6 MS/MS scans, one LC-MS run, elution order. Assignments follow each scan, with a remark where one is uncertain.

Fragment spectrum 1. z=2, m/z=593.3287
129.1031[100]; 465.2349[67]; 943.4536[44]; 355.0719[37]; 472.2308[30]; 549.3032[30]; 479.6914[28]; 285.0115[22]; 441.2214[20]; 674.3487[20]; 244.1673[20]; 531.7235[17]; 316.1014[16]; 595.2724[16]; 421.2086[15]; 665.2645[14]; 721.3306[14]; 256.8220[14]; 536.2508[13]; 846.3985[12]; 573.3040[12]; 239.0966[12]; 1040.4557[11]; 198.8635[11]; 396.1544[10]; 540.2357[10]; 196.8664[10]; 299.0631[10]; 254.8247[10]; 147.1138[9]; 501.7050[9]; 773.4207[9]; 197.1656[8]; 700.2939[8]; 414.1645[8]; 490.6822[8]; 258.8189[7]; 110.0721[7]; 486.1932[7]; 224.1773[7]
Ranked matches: {"KLPSNDASGAPK isolated at M+1": "70%", "other": "30%"}
Annotated peaks: y1-18 (129.1031); y1 (147.1138); b2-18 (224.1773); y2 (244.1673); y10^2+ (472.2308); y9 (846.3985); y10 (943.4536)

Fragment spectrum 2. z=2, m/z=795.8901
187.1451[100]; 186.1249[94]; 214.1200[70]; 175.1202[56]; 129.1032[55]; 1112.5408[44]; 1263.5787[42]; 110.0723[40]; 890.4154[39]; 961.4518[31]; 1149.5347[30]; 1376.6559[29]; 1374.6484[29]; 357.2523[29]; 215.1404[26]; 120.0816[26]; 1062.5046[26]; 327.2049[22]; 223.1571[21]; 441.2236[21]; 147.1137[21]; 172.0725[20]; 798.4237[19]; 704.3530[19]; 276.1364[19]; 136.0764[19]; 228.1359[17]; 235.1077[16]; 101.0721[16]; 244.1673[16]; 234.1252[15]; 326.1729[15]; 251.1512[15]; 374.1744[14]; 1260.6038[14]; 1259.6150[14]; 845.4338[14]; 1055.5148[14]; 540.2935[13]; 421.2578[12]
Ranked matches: {"NVLNSTAGEGNWATR isolated at M+1": "99%"}
Annotated peaks: y1 (175.1202); a2 (186.1249); b2 (214.1200); b3 (327.2049); y6 (704.3530); y8 (890.4154); y9 (961.4518); y10 (1062.5046); y11 (1149.5347); y12 (1263.5787); y13 (1376.6559)

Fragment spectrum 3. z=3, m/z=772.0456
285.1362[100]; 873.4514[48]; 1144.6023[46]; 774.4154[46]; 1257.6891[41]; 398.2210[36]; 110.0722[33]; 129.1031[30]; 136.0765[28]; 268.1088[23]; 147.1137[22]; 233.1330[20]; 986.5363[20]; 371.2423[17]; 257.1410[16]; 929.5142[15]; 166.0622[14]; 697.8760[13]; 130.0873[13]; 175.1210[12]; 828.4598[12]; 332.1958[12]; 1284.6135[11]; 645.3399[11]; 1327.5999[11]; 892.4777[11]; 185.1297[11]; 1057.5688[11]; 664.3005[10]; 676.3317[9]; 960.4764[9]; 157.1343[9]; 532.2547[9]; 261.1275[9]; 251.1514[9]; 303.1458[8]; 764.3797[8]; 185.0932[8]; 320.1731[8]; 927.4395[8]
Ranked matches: {"YRPDIIDLPSTN(deam)GGHATGDGQK isolated at M+1": "90%"}
Annotated peaks: imm(H) (110.0722); y1-18 (129.1031); y1-17 (130.0873); imm(Y) (136.0765); y1 (147.1137); y6^2+ (303.1458); b2 (320.1731); y3 (332.1958); b4 (532.2547); b5 (645.3399); y14^2+ (664.3005); y7 (676.3317); b7 (873.4514); y10 (927.4395); b8 (986.5363); y14 (1327.5999)

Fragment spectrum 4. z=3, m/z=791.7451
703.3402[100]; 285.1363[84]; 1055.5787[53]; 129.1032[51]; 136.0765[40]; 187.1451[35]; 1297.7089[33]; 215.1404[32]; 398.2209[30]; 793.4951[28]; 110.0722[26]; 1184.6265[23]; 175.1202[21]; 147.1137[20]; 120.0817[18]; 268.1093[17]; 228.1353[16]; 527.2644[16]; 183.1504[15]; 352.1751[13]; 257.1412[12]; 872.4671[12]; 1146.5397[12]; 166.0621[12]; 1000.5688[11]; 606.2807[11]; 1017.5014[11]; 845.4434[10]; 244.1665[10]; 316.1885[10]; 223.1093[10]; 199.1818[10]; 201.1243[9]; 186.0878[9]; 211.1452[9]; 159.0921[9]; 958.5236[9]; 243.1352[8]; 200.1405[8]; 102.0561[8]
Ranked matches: {"TLTPSLGINNTIESNIPSETNR isolated at M+2": "65%", "TLTPSLGINN(deam)TIESNIPSETNR isolated at M+1": "10%", "TLTPSLGIN(deam)NTIESNIPSETNR isolated at M+1": "10%"}
Annotated peaks for the leading candidate: imm(E) (102.0561); y1 (175.1202); a2 (187.1451); b2 (215.1404); b3 (316.1885); y6^2+ (352.1751); y6 (703.3402); y9 (1017.5014); y10 (1146.5397)

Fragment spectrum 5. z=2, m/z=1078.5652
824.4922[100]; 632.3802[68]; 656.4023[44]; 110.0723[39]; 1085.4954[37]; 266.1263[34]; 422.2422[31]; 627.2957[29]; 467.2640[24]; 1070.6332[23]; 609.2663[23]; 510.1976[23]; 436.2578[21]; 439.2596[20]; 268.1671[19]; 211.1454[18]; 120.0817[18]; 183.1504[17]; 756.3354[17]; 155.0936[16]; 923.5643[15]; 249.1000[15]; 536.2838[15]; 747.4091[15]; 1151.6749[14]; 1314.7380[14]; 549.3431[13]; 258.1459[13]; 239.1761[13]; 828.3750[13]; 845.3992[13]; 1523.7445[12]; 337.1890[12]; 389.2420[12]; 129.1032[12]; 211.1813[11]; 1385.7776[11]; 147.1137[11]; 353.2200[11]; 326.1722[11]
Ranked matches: {"HQEDVFTLDPLIDPIFQK isolated at M+1": "99%"}
Annotated peaks: imm(H) (110.0723); imm(F) (120.0817); y1-18 (129.1032); y1 (147.1137); PL-28 internal (183.1504); PL internal (211.1454); b2-17 (249.1000); y2-17 (258.1459); b2 (266.1263); LDP internal (326.1722); y3 (422.2422); LDPL internal (439.2596); b4 (510.1976); b5 (609.2663); y5 (632.3802); y6 (747.4091); b6 (756.3354); y9 (1070.6332); b9 (1085.4954); b13 (1523.7445)

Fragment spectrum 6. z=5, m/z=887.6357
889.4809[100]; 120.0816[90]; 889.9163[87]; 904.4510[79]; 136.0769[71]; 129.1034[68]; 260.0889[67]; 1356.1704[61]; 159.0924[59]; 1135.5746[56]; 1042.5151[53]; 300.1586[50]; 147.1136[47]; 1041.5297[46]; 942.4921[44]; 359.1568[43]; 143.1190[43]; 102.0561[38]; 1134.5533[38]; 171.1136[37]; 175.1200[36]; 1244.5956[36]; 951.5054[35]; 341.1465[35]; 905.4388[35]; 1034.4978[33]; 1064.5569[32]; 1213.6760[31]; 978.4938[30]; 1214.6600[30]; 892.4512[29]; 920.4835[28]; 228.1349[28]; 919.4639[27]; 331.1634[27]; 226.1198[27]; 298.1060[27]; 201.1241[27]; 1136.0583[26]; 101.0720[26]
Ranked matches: {"SGDVVMFATDGVTDNVIPQDIELFLKDHEETNQLDDVANK isolated at M+2": "55%", "other": "45%"}
Annotated peaks: imm(Q) (101.0720); imm(E) (102.0561); imm(F) (120.0816); y1-18 (129.1034); y1 (147.1136); b3 (260.0889); y6^2+ (331.1634); b4-18 (341.1465); b4 (359.1568); y23^3+ (904.4510); y23^2+ (1356.1704)

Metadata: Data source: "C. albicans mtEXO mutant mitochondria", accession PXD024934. Sample species: Candida albicans. Recorded for this sample: material: isolated mitochondria; extract: FASP trypsin digest. Enzymatic digestion was performed using trypsin. MS instrument: LTQ Orbitrap Elite | fragmentation: HCD.